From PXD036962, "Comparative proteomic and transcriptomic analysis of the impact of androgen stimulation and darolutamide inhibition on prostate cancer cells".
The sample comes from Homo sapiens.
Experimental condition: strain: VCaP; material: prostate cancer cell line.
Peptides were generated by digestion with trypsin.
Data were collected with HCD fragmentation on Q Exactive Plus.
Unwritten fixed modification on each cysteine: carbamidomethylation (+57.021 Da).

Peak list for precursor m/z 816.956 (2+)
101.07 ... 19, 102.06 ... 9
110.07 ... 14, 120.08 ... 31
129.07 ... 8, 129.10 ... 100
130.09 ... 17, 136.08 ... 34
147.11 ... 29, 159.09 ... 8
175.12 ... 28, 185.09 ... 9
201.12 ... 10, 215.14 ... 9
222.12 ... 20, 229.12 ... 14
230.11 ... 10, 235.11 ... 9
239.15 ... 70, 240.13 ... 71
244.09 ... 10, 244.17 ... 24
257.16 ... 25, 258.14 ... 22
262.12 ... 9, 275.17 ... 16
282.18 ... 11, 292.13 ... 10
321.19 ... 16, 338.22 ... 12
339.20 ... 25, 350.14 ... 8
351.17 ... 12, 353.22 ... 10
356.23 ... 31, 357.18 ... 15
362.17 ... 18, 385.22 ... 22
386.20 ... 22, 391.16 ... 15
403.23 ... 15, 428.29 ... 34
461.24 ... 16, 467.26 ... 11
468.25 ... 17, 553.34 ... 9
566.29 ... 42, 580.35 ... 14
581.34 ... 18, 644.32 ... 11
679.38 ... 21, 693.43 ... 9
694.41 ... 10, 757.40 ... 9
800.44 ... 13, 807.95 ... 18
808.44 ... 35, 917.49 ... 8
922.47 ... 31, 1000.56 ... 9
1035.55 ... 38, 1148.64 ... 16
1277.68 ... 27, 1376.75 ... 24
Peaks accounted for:
147.11: y1 +K
275.17: y2 +Q
403.23: y3 +Q
566.29: y4 +Y
679.38: y5 +L
922.47: y7 +NE
1035.55: y8 +L
1148.64: y9 +I
1277.68: y10 +E
1376.75: y11 +V
257.16: b2 +QK
356.23: b3 +V
129.10: y1-H2O
130.09: y1-NH3
258.14: y2-NH3
385.22: y3-H2O
386.20: y3-NH3
239.15: b2-H2O
240.13: b2-NH3
338.22: b3-H2O
339.20: b3-NH3
467.26: b4-H2O
468.25: b4-NH3
580.35: b5-H2O
581.34: b5-NH3
693.43: b6-H2O
694.41: b6-NH3
101.07: a1
807.95: p-H2O 2+
808.44: p-NH3 2+
201.12: int VE-CO
229.12: int VE
244.09: int NE
292.13: int YQ
357.18: int LNE
102.06: immonium E
136.08: immonium Y
Potential peptides:
#1 QKVEILNELYQQK, probability 0.99
Elemental formula: C73H121N19O23; Calculated mass: 1631.8883 Da; Protein match: Transport and Golgi organization protein 1 homolog (MIA3, Q5JRA6); Species: Homo sapiens; Residues the ladder does not order: Q1-K2, N7-E8